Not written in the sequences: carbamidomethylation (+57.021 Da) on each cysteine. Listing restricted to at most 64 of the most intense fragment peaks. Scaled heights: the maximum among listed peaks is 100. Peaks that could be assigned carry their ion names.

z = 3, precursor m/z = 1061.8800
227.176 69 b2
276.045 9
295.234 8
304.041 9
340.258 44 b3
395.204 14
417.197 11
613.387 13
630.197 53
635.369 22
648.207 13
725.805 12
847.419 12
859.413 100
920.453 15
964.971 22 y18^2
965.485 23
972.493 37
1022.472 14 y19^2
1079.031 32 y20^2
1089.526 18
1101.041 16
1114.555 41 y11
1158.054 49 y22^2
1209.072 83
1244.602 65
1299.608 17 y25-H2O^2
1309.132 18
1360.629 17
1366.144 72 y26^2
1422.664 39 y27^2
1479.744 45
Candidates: {"ILLLDEATSALDTEAEREVQGALDQAQAGR": 0.90}
Chemical formula: C133H223N39O51; Explained intensity: 39%; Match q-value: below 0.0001; Source protein: ABC-type xenobiotic transporter (pgp-2, A0A0K3AQN5); Position in protein: 558-587; Protein's organism: Caenorhabditis elegans

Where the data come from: Organism(s): Caenorhabditis elegans. The sample: material: whole worms; extract: tryptic digest of worm lysate. Proteolysis: trypsin. Instrument: Q Exactive.